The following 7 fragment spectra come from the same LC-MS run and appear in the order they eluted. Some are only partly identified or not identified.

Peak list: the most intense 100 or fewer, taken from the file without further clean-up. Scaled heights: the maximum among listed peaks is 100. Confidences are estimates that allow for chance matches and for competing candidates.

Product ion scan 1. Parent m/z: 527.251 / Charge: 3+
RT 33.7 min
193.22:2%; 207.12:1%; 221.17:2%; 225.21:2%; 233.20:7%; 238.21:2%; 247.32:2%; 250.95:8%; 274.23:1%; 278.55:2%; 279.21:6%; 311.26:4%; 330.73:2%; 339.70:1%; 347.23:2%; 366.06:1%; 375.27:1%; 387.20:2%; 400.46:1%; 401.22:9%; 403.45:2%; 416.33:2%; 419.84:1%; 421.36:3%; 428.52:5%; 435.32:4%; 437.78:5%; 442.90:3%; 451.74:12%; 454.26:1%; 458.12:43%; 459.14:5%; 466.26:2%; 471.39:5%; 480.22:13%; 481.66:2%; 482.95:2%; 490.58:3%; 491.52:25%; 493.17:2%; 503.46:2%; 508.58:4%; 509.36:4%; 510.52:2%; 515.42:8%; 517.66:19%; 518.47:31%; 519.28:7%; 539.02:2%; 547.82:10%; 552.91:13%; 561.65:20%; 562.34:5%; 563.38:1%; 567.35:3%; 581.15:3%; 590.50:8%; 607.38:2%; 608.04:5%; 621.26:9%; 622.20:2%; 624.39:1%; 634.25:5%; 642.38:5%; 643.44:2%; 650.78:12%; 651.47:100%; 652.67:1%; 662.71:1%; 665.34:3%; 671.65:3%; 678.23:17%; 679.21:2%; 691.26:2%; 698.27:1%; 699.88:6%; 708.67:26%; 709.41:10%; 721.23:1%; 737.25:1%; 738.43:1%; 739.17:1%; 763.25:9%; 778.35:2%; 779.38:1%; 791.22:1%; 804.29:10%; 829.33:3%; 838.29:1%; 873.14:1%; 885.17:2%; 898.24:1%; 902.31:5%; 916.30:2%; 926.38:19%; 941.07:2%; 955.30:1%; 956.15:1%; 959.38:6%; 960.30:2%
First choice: YDSR(+6)PGGYGYGYGR(+6)
Posterior probability: 0.99
Theoretical neutral mass: 1578.7254 Da
Share of listed intensity explained: 48%
Backbone bonds with an ion: 7 of 13
Protein match: RNA-binding protein 3 (Rbm3, O89086)
Protein positions: 115-128
Species: Mus musculus
Precursor neutral mass: 1578.731 Da
Assigned peaks:
651.47 → y12²⁺
458.12 → y4
708.67 → y13²⁺
561.65 → b10²⁺
678.23 → y6
480.22 → b9²⁺
552.91 → b10-H2O²⁺
451.74 → b8²⁺
621.26 → y5
401.22 → y3
250.95 → a2
279.21 → b2
959.38 → b9
459.14 → y4 13C
902.31 → b8
421.36 → y7²⁺
679.21 → y6 13C
622.20 → y5 13C
960.30 → b9 13C

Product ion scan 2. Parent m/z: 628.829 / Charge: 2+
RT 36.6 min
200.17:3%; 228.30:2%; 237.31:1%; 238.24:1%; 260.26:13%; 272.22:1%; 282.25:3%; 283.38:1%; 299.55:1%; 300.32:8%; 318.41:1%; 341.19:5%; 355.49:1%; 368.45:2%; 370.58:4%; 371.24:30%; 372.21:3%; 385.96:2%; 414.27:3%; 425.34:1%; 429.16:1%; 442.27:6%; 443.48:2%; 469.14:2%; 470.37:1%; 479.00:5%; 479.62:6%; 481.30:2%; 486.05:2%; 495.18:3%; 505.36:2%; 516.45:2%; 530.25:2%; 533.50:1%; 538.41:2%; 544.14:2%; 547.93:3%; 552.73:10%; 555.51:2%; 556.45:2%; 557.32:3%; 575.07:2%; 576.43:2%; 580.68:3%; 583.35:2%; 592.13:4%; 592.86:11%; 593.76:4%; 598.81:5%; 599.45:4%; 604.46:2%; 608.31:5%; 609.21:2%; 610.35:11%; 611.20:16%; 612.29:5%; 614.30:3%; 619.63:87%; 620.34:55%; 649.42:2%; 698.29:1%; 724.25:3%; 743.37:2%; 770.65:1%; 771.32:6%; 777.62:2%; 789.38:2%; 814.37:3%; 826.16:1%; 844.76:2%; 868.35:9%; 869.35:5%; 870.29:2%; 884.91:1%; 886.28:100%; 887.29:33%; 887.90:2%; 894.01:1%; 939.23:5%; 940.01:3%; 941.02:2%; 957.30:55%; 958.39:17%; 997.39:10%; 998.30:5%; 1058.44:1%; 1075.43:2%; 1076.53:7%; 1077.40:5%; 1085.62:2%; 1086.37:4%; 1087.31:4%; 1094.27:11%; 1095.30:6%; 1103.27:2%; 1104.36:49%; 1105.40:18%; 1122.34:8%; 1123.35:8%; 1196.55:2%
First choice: R(+6)PGYGAYDAFK(+6)
Posterior probability: 0.99
Theoretical neutral mass: 1255.6388 Da
Share of listed intensity explained: 62%
Backbone bonds with an ion: 7 of 10
Protein match: Eukaryotic translation initiation factor 2 subunit 1 (Eif2s1, Q6ZWX6)
Protein positions: 144-154
Species: Mus musculus
Precursor neutral mass: 1255.643 Da
Assigned peaks:
886.28 → b8
619.63 → precursor-H2O²⁺
957.30 → b9
1104.36 → b10
887.29 → b8 13C
371.24 → y3
1105.40 → b10 13C
958.39 → b9 13C
260.26 → b2
1094.27 → y10
552.73 → b10²⁺
997.39 → y9
868.35 → b8-H2O
771.32 → b7
1095.30 → y10 13C
998.30 → y9 13C
608.31 → b6
939.23 → b9-H2O
1086.37 → b10-H2O
372.21 → y3 13C
486.05 → y4
469.14 → y4-NH3
609.21 → b6 13C

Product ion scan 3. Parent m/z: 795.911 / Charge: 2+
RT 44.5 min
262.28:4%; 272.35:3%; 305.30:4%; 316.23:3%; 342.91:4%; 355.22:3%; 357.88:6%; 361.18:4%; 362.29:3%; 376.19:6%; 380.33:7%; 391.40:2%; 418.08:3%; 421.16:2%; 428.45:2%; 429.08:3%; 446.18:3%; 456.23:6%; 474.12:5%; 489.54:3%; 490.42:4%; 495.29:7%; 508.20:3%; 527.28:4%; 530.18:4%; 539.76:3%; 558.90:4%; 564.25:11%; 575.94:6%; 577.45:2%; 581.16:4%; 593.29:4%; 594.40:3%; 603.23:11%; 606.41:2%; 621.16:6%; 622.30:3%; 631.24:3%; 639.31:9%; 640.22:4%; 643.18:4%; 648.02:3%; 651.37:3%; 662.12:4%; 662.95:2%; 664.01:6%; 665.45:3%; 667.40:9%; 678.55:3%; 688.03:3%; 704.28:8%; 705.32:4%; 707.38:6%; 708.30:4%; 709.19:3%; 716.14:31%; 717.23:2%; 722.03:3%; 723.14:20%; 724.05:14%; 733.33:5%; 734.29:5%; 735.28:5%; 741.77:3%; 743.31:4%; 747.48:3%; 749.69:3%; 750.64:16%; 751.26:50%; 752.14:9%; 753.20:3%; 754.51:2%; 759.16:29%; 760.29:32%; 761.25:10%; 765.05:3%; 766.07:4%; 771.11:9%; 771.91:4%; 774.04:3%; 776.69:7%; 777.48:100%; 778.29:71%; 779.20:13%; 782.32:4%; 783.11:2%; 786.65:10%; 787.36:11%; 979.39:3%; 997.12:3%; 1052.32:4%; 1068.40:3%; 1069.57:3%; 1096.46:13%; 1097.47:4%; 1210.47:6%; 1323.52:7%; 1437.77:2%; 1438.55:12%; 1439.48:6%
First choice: R(+6)NQSFC(cam)PTVNLDK(+6)
Posterior probability: 0.50
Precursor neutral mass: 1589.807 Da
Assigned peaks:
1096.46 → b9
1438.55 → b12
786.65 → precursor-H2O²⁺
639.31 → b5
495.29 → y4
1323.52 → b11
1439.48 → b12 13C
1210.47 → b10
474.12 → b4-H2O
782.32 → b6-NH3
1097.47 → b9 13C
640.22 → b5 13C
979.39 → b8-H2O

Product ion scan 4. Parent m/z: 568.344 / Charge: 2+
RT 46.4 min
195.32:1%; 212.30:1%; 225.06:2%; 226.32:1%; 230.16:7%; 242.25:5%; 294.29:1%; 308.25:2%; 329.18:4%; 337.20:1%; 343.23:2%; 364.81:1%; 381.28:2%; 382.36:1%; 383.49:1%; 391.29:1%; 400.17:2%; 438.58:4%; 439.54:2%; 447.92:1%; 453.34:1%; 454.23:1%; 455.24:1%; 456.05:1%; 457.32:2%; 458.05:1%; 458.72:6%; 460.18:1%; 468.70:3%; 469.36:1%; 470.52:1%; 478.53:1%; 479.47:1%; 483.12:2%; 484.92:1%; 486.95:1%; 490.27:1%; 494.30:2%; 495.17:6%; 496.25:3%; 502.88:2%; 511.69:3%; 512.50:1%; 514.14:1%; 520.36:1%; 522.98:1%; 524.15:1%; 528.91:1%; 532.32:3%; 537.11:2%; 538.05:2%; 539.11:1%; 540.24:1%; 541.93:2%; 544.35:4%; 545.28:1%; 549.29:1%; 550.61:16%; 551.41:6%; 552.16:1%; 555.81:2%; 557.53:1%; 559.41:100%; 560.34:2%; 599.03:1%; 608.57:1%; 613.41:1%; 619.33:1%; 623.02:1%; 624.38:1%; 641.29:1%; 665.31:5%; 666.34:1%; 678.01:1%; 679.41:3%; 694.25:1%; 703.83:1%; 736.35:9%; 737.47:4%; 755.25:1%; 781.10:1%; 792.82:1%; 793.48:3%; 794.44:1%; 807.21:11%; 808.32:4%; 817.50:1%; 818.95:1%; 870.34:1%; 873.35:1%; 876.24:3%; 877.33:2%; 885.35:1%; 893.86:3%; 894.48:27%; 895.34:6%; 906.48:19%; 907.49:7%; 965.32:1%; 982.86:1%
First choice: LQTQGLGTALK(+6)
Posterior probability: 0.99
Theoretical neutral mass: 1134.6704 Da
Share of listed intensity explained: 44%
Backbone bonds with an ion: 5 of 10
Precursor neutral mass: 1134.673 Da
Assigned peaks:
559.41 → precursor-H2O²⁺
894.48 → y9
895.34 → y9 13C
495.17 → y5
242.25 → b2
665.31 → y7
511.69 → y10²⁺
793.48 → y8
794.44 → y8 13C
666.34 → y7 13C

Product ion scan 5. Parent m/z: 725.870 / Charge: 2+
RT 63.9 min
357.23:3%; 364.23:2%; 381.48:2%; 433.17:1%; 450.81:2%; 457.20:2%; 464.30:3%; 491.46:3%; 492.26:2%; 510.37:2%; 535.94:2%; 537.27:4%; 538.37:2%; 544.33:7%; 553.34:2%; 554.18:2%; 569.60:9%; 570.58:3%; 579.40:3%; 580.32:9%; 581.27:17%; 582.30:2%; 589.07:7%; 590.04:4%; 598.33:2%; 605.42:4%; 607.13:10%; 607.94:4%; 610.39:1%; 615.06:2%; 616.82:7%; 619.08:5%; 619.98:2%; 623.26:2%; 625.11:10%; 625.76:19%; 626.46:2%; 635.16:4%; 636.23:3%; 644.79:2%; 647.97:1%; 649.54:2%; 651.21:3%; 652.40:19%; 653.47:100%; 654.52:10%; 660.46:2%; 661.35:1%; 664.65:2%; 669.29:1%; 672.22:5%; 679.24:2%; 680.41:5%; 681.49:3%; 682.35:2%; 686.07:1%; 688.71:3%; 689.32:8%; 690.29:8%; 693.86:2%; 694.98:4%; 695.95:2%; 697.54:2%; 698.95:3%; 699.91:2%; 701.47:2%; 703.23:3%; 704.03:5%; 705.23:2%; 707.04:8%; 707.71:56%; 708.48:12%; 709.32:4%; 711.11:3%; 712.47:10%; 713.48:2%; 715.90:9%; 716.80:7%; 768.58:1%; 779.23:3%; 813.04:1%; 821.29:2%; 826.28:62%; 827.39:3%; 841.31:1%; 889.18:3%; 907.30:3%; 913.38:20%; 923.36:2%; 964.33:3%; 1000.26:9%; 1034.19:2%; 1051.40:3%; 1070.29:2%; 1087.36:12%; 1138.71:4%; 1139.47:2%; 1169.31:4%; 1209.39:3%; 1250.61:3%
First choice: SLYSSSPGGAYVTR(+6)
Posterior probability: 0.99
Theoretical neutral mass: 1449.7195 Da
Share of listed intensity explained: 26%
Backbone bonds with an ion: 8 of 13
Protein match: Vimentin (Vim, P20152)
Protein positions: 51-64
Species: Mus musculus
Precursor neutral mass: 1449.725 Da
Assigned peaks:
826.28 → y8
913.38 → y9
625.76 → y12²⁺
1087.36 → y11
625.11 → b6
607.13 → b6-H2O
1000.26 → y10
672.22 → y6
607.94 → b6-H2O 13C
1169.31 → b12
779.23 → b8
907.30 → b10
889.18 → b10-H2O
827.39 → y8 13C

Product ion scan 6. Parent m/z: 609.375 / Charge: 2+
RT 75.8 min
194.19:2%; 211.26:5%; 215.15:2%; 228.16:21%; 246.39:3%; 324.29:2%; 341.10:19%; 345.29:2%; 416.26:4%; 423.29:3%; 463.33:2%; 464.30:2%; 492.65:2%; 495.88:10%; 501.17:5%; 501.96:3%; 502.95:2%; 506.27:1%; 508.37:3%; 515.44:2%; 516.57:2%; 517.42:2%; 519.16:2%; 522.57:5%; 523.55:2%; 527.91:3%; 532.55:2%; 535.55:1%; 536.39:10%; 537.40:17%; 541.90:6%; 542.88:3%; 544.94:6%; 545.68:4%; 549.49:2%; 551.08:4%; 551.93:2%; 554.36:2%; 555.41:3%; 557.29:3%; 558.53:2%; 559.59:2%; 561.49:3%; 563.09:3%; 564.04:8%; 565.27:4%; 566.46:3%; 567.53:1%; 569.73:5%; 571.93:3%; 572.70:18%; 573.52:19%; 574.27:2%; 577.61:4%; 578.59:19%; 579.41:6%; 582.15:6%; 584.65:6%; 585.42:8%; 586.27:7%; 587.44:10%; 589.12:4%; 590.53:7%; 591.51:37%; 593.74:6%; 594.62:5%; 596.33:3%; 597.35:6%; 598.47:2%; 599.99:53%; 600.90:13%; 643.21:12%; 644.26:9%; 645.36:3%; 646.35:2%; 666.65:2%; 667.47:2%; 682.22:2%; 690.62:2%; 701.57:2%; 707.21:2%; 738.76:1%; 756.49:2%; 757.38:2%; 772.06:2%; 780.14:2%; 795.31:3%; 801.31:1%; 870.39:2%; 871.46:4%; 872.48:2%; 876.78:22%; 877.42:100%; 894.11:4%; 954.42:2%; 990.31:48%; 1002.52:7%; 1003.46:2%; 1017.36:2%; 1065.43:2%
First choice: VQIPIMLVGNK(+6)
Posterior probability: 0.99
Theoretical neutral mass: 1216.7309 Da
Share of listed intensity explained: 39%
Backbone bonds with an ion: 5 of 10
Protein match: GTP-binding protein Rheb (Rheb, Q921J2)
Protein positions: 110-120
Species: Mus musculus
Precursor neutral mass: 1216.735 Da
Assigned peaks:
877.42 → y8
599.99 → precursor-H2O²⁺
990.31 → y9
228.16 → b2
341.10 → b3
495.88 → y9²⁺
536.39 → y5
795.31 → b7
423.29 → y4
1065.43 → b10
682.22 → b6

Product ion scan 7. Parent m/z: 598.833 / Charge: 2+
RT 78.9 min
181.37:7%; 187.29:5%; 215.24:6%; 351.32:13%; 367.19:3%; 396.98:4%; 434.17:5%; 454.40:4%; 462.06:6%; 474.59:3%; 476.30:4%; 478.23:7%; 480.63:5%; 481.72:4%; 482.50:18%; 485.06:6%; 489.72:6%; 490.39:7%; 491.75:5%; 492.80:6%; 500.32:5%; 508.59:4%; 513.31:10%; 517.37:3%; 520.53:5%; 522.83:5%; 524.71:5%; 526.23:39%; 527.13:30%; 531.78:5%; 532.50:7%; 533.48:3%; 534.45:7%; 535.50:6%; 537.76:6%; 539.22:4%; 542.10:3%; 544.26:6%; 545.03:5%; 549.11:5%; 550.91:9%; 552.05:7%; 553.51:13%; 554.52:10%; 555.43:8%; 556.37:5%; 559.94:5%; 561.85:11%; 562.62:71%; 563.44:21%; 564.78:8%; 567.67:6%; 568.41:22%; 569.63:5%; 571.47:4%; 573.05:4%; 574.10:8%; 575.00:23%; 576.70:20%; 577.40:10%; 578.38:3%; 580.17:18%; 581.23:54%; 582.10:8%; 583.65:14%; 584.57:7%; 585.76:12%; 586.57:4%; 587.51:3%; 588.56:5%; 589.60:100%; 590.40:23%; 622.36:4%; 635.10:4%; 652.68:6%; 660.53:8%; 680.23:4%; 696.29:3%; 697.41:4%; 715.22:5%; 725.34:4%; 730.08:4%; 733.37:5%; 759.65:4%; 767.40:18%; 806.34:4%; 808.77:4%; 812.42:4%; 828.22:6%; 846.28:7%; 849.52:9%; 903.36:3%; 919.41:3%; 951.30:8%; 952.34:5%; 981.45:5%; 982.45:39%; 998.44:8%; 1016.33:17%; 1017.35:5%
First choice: TLSQWVMGIR(+6)
Posterior probability: 0.99
Theoretical neutral mass: 1195.6479 Da
Share of listed intensity explained: 28%
Backbone bonds with an ion: 7 of 9
Protein match: Amyloid beta A4 precursor protein-binding family B member 1-interacting protein (Apbb1ip, Q8R5A3)
Protein positions: 409-418
Species: Mus musculus
Precursor neutral mass: 1195.651 Da
Assigned peaks:
589.60 → precursor-H2O²⁺
581.23 → y5
982.45 → y8
767.40 → y6
1016.33 → b9
351.32 → y3
582.10 → y5 13C
998.44 → b9-H2O
846.28 → b7
715.22 → b6
1017.35 → b9 13C
697.41 → b6-H2O
903.36 → b8

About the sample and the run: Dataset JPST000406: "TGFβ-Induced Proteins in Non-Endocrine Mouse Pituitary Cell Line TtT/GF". Species: Mus musculus. Enzyme: trypsin. The mass spectrometer was LTQ Orbitrap. Low-resolution MS/MS; allow 0.5 m/z on fragment masses.